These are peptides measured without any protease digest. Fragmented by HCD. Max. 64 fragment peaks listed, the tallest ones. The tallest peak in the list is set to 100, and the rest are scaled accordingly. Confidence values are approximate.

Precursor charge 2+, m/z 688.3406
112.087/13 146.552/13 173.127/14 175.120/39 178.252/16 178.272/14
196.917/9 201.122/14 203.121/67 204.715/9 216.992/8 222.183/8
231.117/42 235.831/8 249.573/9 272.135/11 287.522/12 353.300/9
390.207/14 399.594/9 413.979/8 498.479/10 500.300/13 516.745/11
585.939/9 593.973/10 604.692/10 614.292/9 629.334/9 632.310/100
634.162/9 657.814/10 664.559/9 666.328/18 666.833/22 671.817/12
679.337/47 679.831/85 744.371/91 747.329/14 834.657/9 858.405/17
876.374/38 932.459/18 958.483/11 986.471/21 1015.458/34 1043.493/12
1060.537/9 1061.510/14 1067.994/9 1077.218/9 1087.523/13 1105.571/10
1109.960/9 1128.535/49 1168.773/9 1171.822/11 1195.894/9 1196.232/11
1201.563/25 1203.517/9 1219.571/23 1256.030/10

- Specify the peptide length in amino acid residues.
  Length: 11 residues.

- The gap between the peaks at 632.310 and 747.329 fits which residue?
  For a gap of 115.019, the match is aspartate (D), with residue mass 115.027.

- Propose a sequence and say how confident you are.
  MVIREDNQTNR - confident

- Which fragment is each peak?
  175.12 y1 +R
390.21 y3 +TN
632.31 y5 +NQ
747.33 y6 +D
876.37 y7 +E
516.75 y8++ +R
231.12 b2 +MV
500.30 b4 +IR
629.33 b5 +E
744.37 b6 +D
858.41 b7 +N
986.47 b8 +Q
1087.52 b9 +T
1201.56 b10 +N
272.14 y2-NH3
614.29 y5-H2O
1015.46 y8-NH3
1128.54 y9-NH3
203.12 a2
679.34 precursor-H2O++
679.83 precursor-NH3++
112.09 imm(R-NH3)

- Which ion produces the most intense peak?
  m/z 632.310 is due to y5, that is, the last 5 residues (NQTNR), charge 1+.